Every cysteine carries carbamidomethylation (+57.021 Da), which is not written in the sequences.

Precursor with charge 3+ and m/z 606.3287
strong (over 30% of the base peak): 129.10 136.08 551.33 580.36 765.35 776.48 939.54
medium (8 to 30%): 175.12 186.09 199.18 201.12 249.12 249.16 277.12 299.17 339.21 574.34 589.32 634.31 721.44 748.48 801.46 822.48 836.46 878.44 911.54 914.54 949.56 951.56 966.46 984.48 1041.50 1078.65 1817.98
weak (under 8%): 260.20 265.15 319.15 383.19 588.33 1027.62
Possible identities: no confident match
Precursor neutral mass: 1815.964 Da

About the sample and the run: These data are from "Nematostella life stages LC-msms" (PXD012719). Sample species: Nematostella vectensis. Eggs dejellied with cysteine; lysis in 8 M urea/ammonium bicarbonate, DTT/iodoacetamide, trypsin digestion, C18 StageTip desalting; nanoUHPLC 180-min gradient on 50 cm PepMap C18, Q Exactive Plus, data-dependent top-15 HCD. The digestion used trypsin. These are deconvoluted peaks, so an ion of higher charge, the precursor included, can appear at its 1+ m/z.